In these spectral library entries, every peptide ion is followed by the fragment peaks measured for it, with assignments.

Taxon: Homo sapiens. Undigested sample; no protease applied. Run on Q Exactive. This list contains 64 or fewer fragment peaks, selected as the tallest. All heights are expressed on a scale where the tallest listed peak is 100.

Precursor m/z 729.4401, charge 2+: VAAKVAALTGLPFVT
120.081|5 <F immonium>
129.102|9
132.102|5
136.075|6
166.087|3
217.133|15
219.134|8 <y2+>
229.155|6
245.128|38
245.186|3
271.096|7
278.782|4
309.384|3
316.201|5
344.195|22 <int. PFV>
356.490|4
432.770|7 <b10-H2O++>
463.255|35 <y4+>
469.315|5 <b5+>
480.747|2
491.060|4
498.313|7 <b11++>
504.764|4
505.758|1
512.250|6
513.243|5
520.226|5
521.227|12
552.225|5
554.367|4
611.387|7 <b7+>
614.852|5
724.467|11 <b8+>
750.115|5
763.017|5
825.517|16 <b9+>
838.318|5
882.533|31 <b10+>
959.469|10
977.613|10 <b11-H2O+>
985.534|100
995.629|64 <b11+>
1009.501|9
1436.381|6
Probability correct: 99%

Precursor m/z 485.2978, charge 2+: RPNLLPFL
120.082|2 <F immonium>
132.102|11 <y1+>
210.149|2
217.134|12 <int. PF-CO>
227.178|1
241.148|1 <b4++>
242.137|1
244.202|2
245.128|11 <int. PF>
279.170|6 <y2+>
283.692|2
336.228|1
337.213|7 <b6-H2O++>
341.243|2
354.239|5
355.222|3
358.270|2
368.203|2 <b3+>
376.224|15 <y3+>
453.291|4 <a4+>
455.311|2
467.324|4
468.307|7
481.288|28 <b4+>
566.377|24 <a5+>
577.346|1 <b5-NH3+>
578.341|2
594.372|100 <b5+>
691.422|6 <b6+>
707.366|1
724.411|7
793.469|2
810.495|25 <a7+>
837.491|1
838.491|37 <b7+>
950.583|5
Probability correct: 99%